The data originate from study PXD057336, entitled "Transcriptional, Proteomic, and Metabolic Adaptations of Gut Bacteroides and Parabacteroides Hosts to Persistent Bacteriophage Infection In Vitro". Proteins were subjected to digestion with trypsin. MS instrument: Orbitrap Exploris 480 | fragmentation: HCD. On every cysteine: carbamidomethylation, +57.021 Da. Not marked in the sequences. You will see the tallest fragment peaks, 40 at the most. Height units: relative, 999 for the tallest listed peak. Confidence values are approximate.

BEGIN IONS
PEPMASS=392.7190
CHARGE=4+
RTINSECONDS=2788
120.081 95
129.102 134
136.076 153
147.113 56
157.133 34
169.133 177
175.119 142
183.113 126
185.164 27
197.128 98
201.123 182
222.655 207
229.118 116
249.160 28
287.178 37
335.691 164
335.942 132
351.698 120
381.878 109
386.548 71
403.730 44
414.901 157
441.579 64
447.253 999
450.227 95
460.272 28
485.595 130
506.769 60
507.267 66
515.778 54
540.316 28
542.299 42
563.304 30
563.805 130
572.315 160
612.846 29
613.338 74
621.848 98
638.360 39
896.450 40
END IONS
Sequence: LDPVIGRDEEIRR (99%)
Molecular formula: C66H114N22O22
Calculated mass: 1566.8478 Da
Precursor error: -0.6 ppm
Bonds covered: 9 of 12
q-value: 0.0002
Observed mass: 1566.847 Da
What each peak is: 169.133: PV-CO internal | 175.119: y1 | 197.128: PV internal | 201.123: a2 | 222.655: y3^2+ | 229.118: b2 | 287.178: y4^2+ | 335.691: y11^4+ | 335.942: y11^4+ 13C | 351.698: y5^2+ | 381.878: y9^3+ | 414.901: y10^3+ | 447.253: y11^3+ | 485.595: y12^3+ | 506.769: y8-H2O^2+ | 507.267: y8-H2O^2+ 13C | 515.778: y8^2+ | 563.304: y9-H2O^2+ | 563.805: y9-NH3^2+ | 572.315: y9^2+ | 612.846: y10-H2O^2+ | 613.338: y10-NH3^2+ | 621.848: y10^2+ | 638.360: PVIGRD internal